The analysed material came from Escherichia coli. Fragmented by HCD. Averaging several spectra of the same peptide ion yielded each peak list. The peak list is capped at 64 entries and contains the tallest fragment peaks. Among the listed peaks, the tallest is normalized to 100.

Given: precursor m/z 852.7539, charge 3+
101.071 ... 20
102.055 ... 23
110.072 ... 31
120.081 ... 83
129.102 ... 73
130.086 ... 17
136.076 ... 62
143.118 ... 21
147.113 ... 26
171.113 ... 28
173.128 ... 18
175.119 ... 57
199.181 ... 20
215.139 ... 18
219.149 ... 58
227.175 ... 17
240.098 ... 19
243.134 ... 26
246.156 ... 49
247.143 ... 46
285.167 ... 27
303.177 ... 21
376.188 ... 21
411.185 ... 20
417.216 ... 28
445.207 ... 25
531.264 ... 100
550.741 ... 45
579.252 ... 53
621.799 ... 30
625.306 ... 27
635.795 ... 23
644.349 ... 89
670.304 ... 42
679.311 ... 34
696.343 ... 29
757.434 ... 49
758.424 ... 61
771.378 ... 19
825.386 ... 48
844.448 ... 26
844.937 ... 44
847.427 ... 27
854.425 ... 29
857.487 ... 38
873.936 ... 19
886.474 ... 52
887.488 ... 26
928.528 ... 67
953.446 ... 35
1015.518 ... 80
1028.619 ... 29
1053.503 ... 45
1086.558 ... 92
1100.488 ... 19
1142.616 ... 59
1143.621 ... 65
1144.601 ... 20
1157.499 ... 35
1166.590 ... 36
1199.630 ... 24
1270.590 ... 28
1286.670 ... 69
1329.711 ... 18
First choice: RGAPQDAEQM[Oxidation]GISLAEELLNNGAR
How sure: very strong, 99%
Elemental formula: C104H174N34O39S
Bonds covered: 19 of 23
Protein match: Porphobilinogen deaminase (hemC, P06983)
Residues: 277-300
Organism: Escherichia coli
Stretches of unproven order: R1-A3, P4-D6
Identified fragments:
101.071 → immonium Q
102.055 → immonium E
143.118 → internal GI-CO
171.113 → internal GI
175.119 → y1
199.181 → internal LL-CO
215.139 → internal EL-CO
227.175 → internal LL
243.134 → internal EL
246.156 → y2
285.167 → b3
303.177 → y3
417.216 → y4
531.264 → y5
550.741 → b10²⁺
579.252 → b11²⁺
625.306 → b6
635.795 → b12²⁺
644.349 → y6
670.304 → b13-H2O²⁺
679.311 → b13²⁺
696.343 → b7
757.434 → y7
771.378 → b15²⁺
825.386 → b8
886.474 → y8
887.488 → y8 13C
953.446 → b9
1015.518 → y9
1086.558 → y10
1100.488 → b10
1157.499 → b11
1199.630 → y11
1270.590 → b12
1286.670 → y12